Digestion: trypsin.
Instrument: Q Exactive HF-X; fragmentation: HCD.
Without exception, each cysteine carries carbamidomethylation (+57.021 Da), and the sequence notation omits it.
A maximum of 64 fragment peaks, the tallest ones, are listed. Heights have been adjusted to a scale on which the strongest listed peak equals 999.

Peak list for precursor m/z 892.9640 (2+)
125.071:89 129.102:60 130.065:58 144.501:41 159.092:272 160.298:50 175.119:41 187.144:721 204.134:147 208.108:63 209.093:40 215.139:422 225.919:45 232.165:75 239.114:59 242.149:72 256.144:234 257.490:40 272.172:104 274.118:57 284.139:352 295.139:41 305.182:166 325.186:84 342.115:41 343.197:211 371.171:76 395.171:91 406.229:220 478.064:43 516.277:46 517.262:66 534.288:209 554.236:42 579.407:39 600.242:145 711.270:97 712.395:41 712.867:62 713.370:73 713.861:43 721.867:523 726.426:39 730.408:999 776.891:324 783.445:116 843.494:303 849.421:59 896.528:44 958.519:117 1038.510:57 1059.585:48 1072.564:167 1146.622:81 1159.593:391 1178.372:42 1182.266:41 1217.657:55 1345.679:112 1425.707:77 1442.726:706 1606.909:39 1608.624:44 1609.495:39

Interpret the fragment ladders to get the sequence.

The precursor has m/z 892.9640 and charge 2+, which gives a neutral mass of 1783.913 Da.

y ladder as read from the C-terminus, with water plus a proton (19.018) as the base:
y2 204.134: +185.116 = a mass that would fit G + K
y3 305.182: +101.048 = T
y4 406.229: +101.047 = T
y5 534.288: +128.059 = Q
y7 730.408: +196.120 = a mass that would fit P + V
y8 843.494: +113.086 = L/I
y9 958.519: +115.025 = D
y10 1072.564: +114.045 = N
y11 1159.593: +87.029 = S
y12 1345.679: +186.086 = W
y13 1442.726: +97.047 = P
From: last y ion; to: whole peptide (MH+); difference: 342.19 = a mass that would fit R + W

b series read N-terminus first; origin at a proton (1.007):
b2 215.139: +214.132 = a mass that would fit L/I + T
b3 343.197: +128.058 = Q

Sequence with mass gaps: <214.132>QPWSNDL<196.120>QTT<185.116>. L = Leu or Ile.

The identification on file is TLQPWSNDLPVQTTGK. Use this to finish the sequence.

214.132: TL, 214.132 by calculation
196.120: PV, 196.121 by calculation
185.116: GK, 185.116 by calculation
Whole peptide: calculated 1783.910 Da, measured 1783.913.

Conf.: confident
What each peak is: 129.102 (y1-18), 159.092 (imm. W), 187.144 (a2), 204.134 (y2), 215.139 (b2), 242.149 (int LQ), 256.144 (int PW-28), 274.118 (int WS), 284.139 (int PW), 305.182 (y3), 325.186 (b3-18), 343.197 (b3), 371.171 (int PWS), 406.229 (y4), 516.277 (y5-18), 517.262 (y5-17), 534.288 (y5), 600.242 (int PWSND), 712.395 (y7-18), 712.867 (y13-18^2), 713.370 (y13-18^2 13C), 721.867 (y13^2), 730.408 (y7), 776.891 (y14-18^2), 843.494 (y8), 958.519 (y9), 1072.564 (y10), 1159.593 (y11), 1345.679 (y12), 1425.707 (y13-17), 1442.726 (y13)